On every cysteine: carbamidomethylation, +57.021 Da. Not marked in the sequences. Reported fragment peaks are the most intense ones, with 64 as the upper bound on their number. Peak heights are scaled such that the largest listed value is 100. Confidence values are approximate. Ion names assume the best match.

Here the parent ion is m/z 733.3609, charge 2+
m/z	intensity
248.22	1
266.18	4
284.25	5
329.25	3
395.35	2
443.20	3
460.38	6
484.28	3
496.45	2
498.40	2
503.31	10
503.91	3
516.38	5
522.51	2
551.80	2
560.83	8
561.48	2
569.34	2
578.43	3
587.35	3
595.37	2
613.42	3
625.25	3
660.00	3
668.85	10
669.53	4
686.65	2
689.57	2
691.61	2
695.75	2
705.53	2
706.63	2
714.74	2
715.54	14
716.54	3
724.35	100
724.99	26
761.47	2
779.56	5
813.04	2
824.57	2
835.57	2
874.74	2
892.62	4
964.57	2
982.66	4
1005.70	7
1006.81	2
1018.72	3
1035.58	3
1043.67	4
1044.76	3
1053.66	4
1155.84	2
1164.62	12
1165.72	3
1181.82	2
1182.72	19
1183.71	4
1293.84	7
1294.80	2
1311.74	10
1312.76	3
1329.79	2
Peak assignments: y2 +EK(+8.01) at 284.25 | y4 +AE at 484.28 | y5 +E at 613.42 | y6 +R(+10.01) at 779.56 | y7 +L at 892.62 | y8 +L at 1005.70 | y8^2+ at 503.31 | y11^2+ +SED at 668.85 | b8 at 982.66 | b9 +A at 1053.66 | b10 +E at 1182.72 | b11 +E at 1311.74 | y3-H2O at 395.35 | y6-H2O at 761.47 | b3-NH3 at 329.25 | b4-H2O at 443.20 | b6-H2O at 669.53 | b7-H2O at 835.57 | b8-H2O at 964.57 | b9-H2O at 1035.58 | b10-H2O at 1164.62 | b11-H2O at 1293.84 | prec-H2O^2+ at 724.35 | y8 iso1 at 1006.81 | b10 iso1 at 1183.71 | b11 iso1 at 1312.76
Peptide: ESEDLLR(+10.01)EAEEK(+8.01) 0.99
PTMs: a heavy SILAC label on R7 and a heavy SILAC label on K12
Molecular formula: C47[13C]12H98N10[15N]6O26
Mass error: +0.7 ppm
Share of listed intensity explained: 63%
Bond coverage: 9 of 11
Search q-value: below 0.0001
Species: Staphylococcus aureus
Precursor neutral mass: 1464.707 Da

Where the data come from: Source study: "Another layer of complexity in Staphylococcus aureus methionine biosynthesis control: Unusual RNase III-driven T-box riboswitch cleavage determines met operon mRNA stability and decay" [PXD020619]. Organism: Staphylococcus aureus subsp. aureus str. Newman. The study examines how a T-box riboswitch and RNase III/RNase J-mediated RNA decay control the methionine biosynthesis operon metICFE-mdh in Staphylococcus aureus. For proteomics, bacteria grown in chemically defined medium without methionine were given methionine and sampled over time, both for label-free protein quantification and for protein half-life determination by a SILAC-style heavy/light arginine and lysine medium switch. Digested with trypsin. Which fragmentation method? CID. The fragment scans are low resolution (about ±0.5 m/z).